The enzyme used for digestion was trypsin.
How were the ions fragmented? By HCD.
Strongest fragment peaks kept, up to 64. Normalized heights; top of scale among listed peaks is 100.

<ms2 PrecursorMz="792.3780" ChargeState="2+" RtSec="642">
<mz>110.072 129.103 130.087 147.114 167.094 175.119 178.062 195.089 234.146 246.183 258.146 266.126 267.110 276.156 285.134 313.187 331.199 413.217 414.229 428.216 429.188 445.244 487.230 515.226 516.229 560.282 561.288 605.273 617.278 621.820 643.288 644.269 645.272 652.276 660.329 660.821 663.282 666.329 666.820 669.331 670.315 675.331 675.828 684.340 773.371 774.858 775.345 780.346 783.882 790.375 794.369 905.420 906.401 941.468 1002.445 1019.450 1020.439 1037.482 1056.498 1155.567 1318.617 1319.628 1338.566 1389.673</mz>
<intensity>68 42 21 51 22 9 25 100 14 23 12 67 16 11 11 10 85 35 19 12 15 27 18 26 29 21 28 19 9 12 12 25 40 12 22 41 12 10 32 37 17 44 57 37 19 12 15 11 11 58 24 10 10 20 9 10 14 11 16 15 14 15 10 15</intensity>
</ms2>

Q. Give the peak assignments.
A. y(1) = 147.114; y(2) = 246.183; y(8) = 941.468; y(9) = 1056.498; y(10) = 1155.567; y(11) = 1318.617; y(12) = 1389.673; b(2) = 195.089; b(3) = 266.126; b(4) = 429.188; b(6) = 643.288; b(7) = 780.346; b(11)(2+) = 605.273; b(12) = 1338.566; y(1)-H2O = 129.103; y(1)-NH3 = 130.087; a(2) = 167.094; int YVDH = 515.226; imm(H) = 110.072; y(11) 13C = 1319.628

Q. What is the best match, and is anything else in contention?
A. GHAYVDHQTAEEVK, probability 0.99